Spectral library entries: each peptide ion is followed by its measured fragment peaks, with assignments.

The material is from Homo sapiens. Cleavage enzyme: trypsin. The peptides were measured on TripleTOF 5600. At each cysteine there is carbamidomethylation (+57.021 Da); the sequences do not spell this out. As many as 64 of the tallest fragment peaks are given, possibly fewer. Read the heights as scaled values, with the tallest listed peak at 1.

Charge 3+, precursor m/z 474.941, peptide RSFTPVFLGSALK
<peaks>
mz:86.097 ab:0.30 immonium L/I
mz:120.080 ab:0.38 immonium F
mz:147.114 ab:0.06 y1
mz:198.077 ab:0.13
mz:201.124 ab:0.06 y4-NH3++
mz:216.096 ab:0.09
mz:233.166 ab:0.17
mz:235.110 ab:0.06 internal SF
mz:260.197 ab:0.14 y2
mz:261.154 ab:0.09
mz:281.161 ab:0.08
mz:286.148 ab:0.07 b5-H2O++
mz:295.160 ab:0.09 b5++
mz:329.179 ab:0.13
mz:330.148 ab:0.12
mz:355.209 ab:0.06
mz:363.216 ab:0.06 a3
mz:368.221 ab:0.09 y7++
mz:418.220 ab:0.07 b7++
mz:418.270 ab:0.13 y4
mz:420.236 ab:0.11
mz:448.227 ab:0.10
mz:448.251 ab:0.09
mz:464.265 ab:0.11 a4
mz:472.345 ab:0.06
mz:492.239 ab:0.13
mz:492.260 ab:0.98 b4
mz:525.296 ab:0.06
mz:571.308 ab:0.07 b5-H2O
mz:582.325 ab:0.06 b11++
mz:586.271 ab:0.10
mz:588.371 ab:0.39 y6
mz:588.393 ab:0.09
mz:589.339 ab:0.06
mz:590.321 ab:0.08
mz:633.372 ab:0.06
mz:645.370 ab:0.07
mz:660.370 ab:0.21
mz:660.411 ab:0.07
mz:661.399 ab:0.06
mz:685.341 ab:0.06
mz:688.350 ab:0.20
mz:688.382 ab:0.87 b6
mz:706.365 ab:0.07
mz:735.410 ab:0.13
mz:735.430 ab:0.28
mz:735.448 ab:1.00 y7
mz:768.432 ab:0.07
mz:807.466 ab:0.13
mz:808.452 ab:0.07
mz:835.433 ab:0.22
mz:835.458 ab:0.32 b7
mz:835.503 ab:0.13
mz:836.483 ab:0.13
mz:927.471 ab:0.03
mz:931.581 ab:0.04 y9
mz:952.533 ab:0.06
mz:955.497 ab:0.06
</peaks>
Match probability: 0.99

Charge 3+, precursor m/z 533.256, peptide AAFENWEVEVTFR
<peaks>
mz:84.041 ab:0.21
mz:86.093 ab:0.25
mz:102.053 ab:0.25 immonium E
mz:120.079 ab:0.20 immonium F
mz:130.061 ab:0.15
mz:136.072 ab:0.23
mz:159.091 ab:0.15 immonium W
mz:175.116 ab:0.12 y1
mz:187.092 ab:0.15
mz:187.140 ab:0.21
mz:221.121 ab:0.12
mz:229.113 ab:0.17
mz:249.120 ab:0.12
mz:255.142 ab:0.15
mz:294.166 ab:0.21
mz:298.187 ab:0.13
mz:301.136 ab:0.12
mz:315.136 ab:0.12
mz:322.182 ab:0.16 y2
mz:365.214 ab:0.20
mz:375.197 ab:0.11
mz:417.170 ab:0.14
mz:423.230 ab:0.49 y3
mz:423.249 ab:0.17
mz:430.165 ab:0.15
mz:434.222 ab:0.13
mz:486.297 ab:0.48
mz:487.319 ab:0.11
mz:488.237 ab:0.21
mz:490.279 ab:0.11
mz:497.087 ab:0.15
mz:522.302 ab:1.00 y4
mz:529.764 ab:0.15
mz:548.291 ab:0.13
mz:549.268 ab:0.22
mz:549.297 ab:0.40
mz:549.324 ab:0.15
mz:559.203 ab:0.13
mz:588.338 ab:0.18
mz:614.294 ab:0.12
mz:649.352 ab:0.33
mz:650.372 ab:0.48
mz:651.311 ab:0.29
mz:651.346 ab:0.86 y5
mz:674.276 ab:0.13
mz:690.371 ab:0.11
mz:702.264 ab:0.12
mz:703.373 ab:0.20
mz:705.387 ab:0.19
mz:706.278 ab:0.13
mz:719.320 ab:0.22 b6
mz:750.386 ab:0.23
mz:750.442 ab:0.36
mz:751.396 ab:0.29
mz:780.401 ab:0.27
mz:831.343 ab:0.18 b7-NH3
mz:848.353 ab:0.28 b7
mz:879.492 ab:0.15
mz:910.461 ab:0.13
mz:952.478 ab:0.12
mz:1010.416 ab:0.12
mz:1179.614 ab:0.11
</peaks>
Match probability: 0.99